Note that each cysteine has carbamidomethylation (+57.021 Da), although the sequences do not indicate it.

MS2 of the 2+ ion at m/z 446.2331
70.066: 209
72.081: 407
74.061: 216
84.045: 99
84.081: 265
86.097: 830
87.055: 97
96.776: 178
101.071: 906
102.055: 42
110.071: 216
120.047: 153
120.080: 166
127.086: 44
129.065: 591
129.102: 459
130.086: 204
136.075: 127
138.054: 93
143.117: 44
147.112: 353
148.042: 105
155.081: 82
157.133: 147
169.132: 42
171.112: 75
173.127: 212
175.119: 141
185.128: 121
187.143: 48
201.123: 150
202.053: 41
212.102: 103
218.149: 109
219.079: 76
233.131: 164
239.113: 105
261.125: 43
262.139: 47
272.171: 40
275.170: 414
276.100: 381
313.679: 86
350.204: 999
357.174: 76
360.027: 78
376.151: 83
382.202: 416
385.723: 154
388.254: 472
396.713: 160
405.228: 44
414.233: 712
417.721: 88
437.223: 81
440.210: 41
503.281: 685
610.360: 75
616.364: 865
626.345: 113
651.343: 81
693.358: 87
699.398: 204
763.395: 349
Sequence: GAM[+15.9949]IDIGAK
Estimated confidence: very strong, 99%
Formula: C37H66N10O13S | Mass error: -1.7 ppm | Matched intensity: 73% | Bonds covered: 8 of 8 | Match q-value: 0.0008 | Measured neutral mass: 890.452 Da | Order not shown by the fragments: none
Fragment assignments:
| m/z | ion |
|---|---|
| 84.081 | imm(K-NH3) |
| 86.097 | imm(L/I) |
| 101.071 | a2 |
| 129.065 | b2 |
| 129.102 | y1-H2O |
| 130.086 | y1-NH3 |
| 143.117 | int. IG-CO |
| 147.112 | y1 |
| 171.112 | int. IG |
| 201.123 | y2-NH3 |
| 212.102 | b3-CH4SO |
| 218.149 | y2 |
| 219.079 | int. AM[+15.9949] |
| 233.131 | int. M[+15.9949]I-CO |
| 261.125 | int. M[+15.9949]I |
| 275.170 | y3 |
| 276.100 | b3 |
| 350.204 | y7-CH4SO^2 |
| 357.174 | int. DIGA |
| 376.151 | int. M[+15.9949]ID |
| 382.202 | y7^2 |
| 385.723 | y8-CH4SO^2 |
| 388.254 | y4 |
| 414.233 | precursor-CH4SO^2 |
| 417.721 | y8^2 |
| 437.223 | precursor-H2O^2 |
| 440.210 | b5-CH4SO |
| 503.281 | y5 |
| 616.364 | y6 |
| 699.398 | y7-CH4SO |
| 763.395 | y7 |

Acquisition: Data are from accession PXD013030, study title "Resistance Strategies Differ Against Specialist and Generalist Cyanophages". Proteolysis: trypsin. MS instrument: Q Exactive | fragmentation: HCD.